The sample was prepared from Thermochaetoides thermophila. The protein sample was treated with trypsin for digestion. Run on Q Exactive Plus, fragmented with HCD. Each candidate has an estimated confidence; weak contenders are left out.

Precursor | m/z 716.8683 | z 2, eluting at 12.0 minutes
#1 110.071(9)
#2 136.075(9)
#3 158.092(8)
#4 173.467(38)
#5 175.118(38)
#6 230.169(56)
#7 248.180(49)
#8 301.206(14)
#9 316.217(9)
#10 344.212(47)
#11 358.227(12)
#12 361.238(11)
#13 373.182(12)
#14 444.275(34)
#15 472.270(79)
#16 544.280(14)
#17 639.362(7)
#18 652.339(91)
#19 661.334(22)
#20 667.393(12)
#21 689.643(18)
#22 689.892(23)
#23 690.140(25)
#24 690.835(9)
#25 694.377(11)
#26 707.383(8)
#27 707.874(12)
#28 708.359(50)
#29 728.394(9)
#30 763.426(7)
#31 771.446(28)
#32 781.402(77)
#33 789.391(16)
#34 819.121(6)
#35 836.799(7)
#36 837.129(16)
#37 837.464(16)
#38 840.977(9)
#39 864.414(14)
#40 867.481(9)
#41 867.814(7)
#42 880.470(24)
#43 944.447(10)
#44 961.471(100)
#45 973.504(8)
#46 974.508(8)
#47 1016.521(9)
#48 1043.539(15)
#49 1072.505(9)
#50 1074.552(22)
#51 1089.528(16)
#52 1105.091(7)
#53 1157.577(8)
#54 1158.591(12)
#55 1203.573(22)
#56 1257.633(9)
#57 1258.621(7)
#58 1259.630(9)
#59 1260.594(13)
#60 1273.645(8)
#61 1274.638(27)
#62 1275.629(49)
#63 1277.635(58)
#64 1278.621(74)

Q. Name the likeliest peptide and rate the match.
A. (tmt)-NQPPDVYNTR
Match probability: 0.99
Close rivals: nothing close

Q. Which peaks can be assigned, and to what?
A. 175.118 y1; 652.339 y5; 864.414 y7; 961.471 y8; 1089.528 y9; 344.212 b1; 472.270 b2; 781.402 b5; 880.470 b6; 1043.539 b7; 1157.577 b8; 1258.621 b9; 158.092 y1-NH3; 373.182 y3-NH3; 944.447 y8-NH3; 1072.505 y9-NH3; 316.217 a1; 444.275 a2; 708.359 p-NH3 2+; 136.075 Y immonium; 230.169 cleaved tag; 1259.630 b9 M+1

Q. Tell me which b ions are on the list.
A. b1, b2, b5, b6, b7, b8 and b9.

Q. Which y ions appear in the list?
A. y1, y5, y7, y8 and y9.

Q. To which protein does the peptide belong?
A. Putative FAD binding protein (CTHT_0003860, G0RZR1, Chaetomium thermophilum), residues 166 to 175.